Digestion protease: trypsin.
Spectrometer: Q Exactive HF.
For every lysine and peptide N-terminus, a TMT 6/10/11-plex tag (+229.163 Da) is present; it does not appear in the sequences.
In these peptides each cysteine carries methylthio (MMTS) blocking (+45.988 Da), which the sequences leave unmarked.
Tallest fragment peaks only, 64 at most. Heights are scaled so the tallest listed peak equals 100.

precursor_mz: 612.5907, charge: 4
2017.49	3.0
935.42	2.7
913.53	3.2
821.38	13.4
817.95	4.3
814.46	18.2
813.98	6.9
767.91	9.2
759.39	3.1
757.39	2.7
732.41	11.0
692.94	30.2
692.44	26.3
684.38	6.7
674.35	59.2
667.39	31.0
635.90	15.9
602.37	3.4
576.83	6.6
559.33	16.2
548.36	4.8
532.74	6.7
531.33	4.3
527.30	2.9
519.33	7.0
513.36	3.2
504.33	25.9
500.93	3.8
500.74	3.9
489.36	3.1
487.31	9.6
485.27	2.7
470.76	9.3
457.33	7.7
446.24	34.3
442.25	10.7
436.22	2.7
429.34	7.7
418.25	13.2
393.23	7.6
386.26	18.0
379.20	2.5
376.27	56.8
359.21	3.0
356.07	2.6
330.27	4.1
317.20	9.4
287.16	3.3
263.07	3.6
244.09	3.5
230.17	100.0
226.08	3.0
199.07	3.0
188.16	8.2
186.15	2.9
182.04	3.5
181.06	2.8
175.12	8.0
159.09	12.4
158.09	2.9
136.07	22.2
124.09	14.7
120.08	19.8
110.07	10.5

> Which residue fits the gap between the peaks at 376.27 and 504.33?
Subtraction gives 128.06, which matches the residue mass of glutamine (Q) (128.06).

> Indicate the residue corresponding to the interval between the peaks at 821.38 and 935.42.
Gap: 114.04 | Match: asparagine (N) | Residue mass: 114.04

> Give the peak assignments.
immonium F (120.08), immonium Y (136.07), int NE-H2O (226.08), tag ion (230.17), int NE (244.09), int DM[Oxidation] (263.07), b1 (317.20), y1 (376.27), a2 (418.25), int KV-CO (429.34), b2 (446.24), int KV (457.33), y2-NH3 (487.31), y2 (504.33), a3 (531.33), b3 (559.33), y6++ (635.90), y3 (667.39), b4 (674.35), y7++ (692.44), y7++ 13C (692.94), b5-CH4SO (757.39), b9-NH3++ (759.39), b9++ (767.91), y9++ (813.98), y4 (814.46), b5 (821.38), y5 (913.53), b6 (935.42)

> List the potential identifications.
SEIDM[Oxidation]NEIKVFYQK
Est. probability: 99%

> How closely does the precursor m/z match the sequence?
Expected m/z 612.5919; deviation -2.0 ppm.

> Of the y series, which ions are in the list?
y1, y2, y3, y4, y5, y6, y7 and y9.

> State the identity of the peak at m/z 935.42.
Peak at m/z 935.42, assigned b6: the first 6 residues (SEIDMN), charge 1+.